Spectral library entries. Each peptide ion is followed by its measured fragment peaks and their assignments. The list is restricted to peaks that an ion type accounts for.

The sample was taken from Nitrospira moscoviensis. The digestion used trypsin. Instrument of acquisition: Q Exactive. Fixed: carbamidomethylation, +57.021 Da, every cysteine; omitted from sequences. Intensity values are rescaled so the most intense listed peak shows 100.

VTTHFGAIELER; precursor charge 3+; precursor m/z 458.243
<pre>
(102.05; 21) (E immonium),
(110.07; 100) (H immonium),
(112.09; 9) (R-NH3 immonium),
(120.08; 65) (F immonium),
(158.09; 11) (y1-NH3),
(173.13; 16) (a2),
(175.12; 58) (y1),
(201.12; 12) (b2),
(209.13; 7) (y3++),
(239.11; 16) (internal TH),
(257.14; 9) (internal HF-CO),
(285.13; 9) (internal HF),
(304.16; 13) (y2),
(322.15; 15) (internal TTH-H2O),
(340.16; 14) (internal TTH),
(417.24; 32) (y3),
(527.28; 8) (y9-H2O++),
(528.27; 10) (y4-H2O),
(536.28; 14) (y9++),
(546.28; 39) (y4),
(659.37; 8) (y5),
(714.35; 17) (b7),
(787.43; 32) (y7),
(934.49; 40) (y8)
</pre>
Assignment confidence: 99%